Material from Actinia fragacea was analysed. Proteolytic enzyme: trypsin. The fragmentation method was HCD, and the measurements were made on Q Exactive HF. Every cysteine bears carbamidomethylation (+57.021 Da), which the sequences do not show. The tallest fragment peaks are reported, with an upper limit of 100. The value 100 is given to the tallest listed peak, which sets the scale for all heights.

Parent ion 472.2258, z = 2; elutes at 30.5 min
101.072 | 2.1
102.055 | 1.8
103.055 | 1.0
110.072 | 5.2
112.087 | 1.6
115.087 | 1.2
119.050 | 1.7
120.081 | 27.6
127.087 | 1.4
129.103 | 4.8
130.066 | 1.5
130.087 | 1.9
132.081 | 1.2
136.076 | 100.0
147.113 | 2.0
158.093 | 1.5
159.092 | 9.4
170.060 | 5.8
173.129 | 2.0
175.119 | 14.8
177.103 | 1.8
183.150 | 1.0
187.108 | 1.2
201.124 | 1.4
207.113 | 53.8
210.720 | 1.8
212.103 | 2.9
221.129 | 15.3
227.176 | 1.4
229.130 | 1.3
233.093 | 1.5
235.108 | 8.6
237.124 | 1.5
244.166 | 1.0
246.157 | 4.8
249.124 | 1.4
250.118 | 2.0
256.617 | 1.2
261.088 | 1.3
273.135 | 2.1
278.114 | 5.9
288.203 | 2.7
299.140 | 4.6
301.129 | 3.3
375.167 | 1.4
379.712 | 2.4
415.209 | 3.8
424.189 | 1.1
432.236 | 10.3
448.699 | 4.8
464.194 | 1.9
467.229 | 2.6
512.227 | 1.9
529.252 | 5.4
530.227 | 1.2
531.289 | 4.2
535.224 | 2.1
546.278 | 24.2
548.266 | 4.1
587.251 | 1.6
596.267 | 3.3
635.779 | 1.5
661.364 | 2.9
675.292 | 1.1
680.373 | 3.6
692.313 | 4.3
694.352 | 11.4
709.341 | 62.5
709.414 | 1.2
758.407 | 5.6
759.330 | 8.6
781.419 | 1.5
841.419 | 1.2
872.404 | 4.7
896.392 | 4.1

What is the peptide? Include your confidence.
AYYNWAR (0.99)

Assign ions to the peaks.
136.076: immonium Y | 709.341: y5 | 207.113: a2 | 546.278: y4 | 175.119: y1 | 432.236: y3 | 159.092: immonium W | 235.108: b2 | 278.114: internal-YN | 529.252: y4-NH3 | 246.157: y2 | 872.404: y6 | 692.313: y5-NH3 | 415.209: y3-NH3 | 301.129: internal-NW | 273.135: internal-NW-CO | 250.118: internal-YN-CO | 464.194: internal-YNW | 112.087: immonium R-NH3 | 158.093: y1-NH3 | 229.130: y2-NH3

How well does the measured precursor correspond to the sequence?
The mass error is +2.4 ppm, as the calculated m/z is 472.2247.

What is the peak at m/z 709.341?
m/z 709.341: y5, the last 5 residues (YNWAR), charge 1+.